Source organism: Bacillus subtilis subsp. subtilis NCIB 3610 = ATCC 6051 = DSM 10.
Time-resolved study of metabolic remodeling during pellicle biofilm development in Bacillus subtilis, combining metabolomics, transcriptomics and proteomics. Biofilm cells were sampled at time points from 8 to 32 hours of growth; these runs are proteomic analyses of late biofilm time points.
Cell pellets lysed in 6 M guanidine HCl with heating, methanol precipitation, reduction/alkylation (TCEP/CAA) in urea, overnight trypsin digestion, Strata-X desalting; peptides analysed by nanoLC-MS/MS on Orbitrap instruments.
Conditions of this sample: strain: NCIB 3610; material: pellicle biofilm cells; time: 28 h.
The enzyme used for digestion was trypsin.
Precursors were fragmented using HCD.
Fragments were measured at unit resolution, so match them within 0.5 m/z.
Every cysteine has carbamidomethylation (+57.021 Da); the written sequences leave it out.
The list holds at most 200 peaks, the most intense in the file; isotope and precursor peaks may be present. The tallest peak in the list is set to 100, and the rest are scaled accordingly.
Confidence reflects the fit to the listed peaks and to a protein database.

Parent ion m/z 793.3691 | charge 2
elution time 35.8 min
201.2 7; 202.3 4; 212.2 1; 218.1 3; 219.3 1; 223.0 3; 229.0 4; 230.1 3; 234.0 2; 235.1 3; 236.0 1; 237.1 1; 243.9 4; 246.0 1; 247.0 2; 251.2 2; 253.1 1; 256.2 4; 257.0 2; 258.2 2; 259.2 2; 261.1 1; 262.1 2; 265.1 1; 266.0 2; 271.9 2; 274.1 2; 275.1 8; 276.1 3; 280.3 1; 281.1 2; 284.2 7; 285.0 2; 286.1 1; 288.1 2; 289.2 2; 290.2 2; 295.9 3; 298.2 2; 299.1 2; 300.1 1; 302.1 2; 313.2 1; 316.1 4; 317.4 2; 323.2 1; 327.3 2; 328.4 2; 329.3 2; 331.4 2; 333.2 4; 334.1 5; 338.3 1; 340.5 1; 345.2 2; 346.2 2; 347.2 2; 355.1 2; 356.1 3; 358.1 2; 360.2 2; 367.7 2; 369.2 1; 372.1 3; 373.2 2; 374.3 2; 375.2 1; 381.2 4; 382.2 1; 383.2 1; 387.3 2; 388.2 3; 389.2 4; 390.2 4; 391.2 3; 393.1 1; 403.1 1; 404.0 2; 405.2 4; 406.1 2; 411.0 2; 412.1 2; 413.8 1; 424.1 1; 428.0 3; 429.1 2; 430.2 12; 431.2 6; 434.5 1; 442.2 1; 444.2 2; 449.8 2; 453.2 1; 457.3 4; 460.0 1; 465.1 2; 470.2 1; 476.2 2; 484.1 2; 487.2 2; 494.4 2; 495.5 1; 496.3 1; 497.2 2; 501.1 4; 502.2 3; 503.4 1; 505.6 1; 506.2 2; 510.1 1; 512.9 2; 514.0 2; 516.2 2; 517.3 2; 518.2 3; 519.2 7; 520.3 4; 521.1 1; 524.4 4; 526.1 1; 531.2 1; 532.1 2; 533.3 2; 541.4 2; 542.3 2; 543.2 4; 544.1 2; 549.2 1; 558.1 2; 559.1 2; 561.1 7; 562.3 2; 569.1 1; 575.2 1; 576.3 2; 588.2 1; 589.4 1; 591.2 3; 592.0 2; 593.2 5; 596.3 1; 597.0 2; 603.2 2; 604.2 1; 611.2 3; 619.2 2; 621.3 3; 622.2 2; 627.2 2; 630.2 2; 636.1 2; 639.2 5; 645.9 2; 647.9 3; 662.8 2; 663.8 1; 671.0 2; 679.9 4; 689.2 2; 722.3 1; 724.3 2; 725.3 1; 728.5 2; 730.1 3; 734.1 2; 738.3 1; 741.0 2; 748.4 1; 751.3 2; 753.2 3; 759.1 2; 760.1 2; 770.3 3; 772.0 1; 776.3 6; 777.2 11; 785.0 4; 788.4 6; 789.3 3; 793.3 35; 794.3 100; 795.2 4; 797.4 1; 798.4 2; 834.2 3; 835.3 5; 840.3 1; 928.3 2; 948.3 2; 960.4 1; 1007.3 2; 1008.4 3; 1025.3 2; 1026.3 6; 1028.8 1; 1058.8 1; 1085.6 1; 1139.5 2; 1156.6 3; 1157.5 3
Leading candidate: EVSGEHLSADMPWK
Confidence: 0.99
Monoisotopic mass: 1584.7242 Da
Precursor mass error: -0.4 ppm
Bonds covered: 8 of 13
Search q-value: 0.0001
Organism: Bacillus subtilis
Neutral mass: 1584.724 Da
Order not fixed by the main ion series: E1-V2, G4-E5, S8-D10, W13-K14
Annotated peaks: y2 at 333.2, y3 at 430.2, y4 at 561.1, y7 at 834.2, b2 at 229.0, b3 at 316.1, b5 at 502.2, b6 at 639.2, b6-H2O at 621.3, a3 at 288.1, y4 iso1 at 562.3